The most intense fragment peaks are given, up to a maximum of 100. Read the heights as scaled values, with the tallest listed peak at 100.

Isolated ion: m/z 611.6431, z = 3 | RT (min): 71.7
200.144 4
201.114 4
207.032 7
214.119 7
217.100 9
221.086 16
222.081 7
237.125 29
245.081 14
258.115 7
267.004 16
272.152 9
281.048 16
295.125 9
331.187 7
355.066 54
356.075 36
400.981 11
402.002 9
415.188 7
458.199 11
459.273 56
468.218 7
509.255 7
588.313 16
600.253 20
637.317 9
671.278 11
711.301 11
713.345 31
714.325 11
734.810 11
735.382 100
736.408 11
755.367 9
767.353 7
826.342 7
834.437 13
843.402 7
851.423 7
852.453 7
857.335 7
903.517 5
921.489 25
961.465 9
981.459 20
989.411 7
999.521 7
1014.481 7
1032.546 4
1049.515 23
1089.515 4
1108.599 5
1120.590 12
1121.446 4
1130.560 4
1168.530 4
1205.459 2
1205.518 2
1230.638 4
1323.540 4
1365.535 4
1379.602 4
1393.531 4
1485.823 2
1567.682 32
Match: AADEVNIAQSVFEGINR
Match confidence: strong
Other contenders: none close
Modified residues: none | Molecular formula: C78H125N23O28 | Calculated mass: 1831.9064 Da | Precursor mass error: +0.6 ppm | Backbone bonds with an ion: 7 of 16 | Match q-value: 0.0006
Fragment ions: 459.27: y4 | 588.31: y5 | 735.38: y6 | 834.44: y7 | 921.49: y8 | 1120.59: y10 | 600.25: b6 | 713.35: b7 | 468.22: b5-H2O | 767.35: b8-NH3 | 981.46: b10-H2O | 415.19: ADEV internal

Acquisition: Sample source (organism): Oncorhynchus mykiss. Experimental condition: material: posterior intestinal mucosa; treatment: Yersinia ruckeri biotype 2 (A7959-11) bath exposure; time: 3 days post exposure; extract: FASP tryptic digest. The protease used was trypsin. Source instrument: TripleTOF 5600.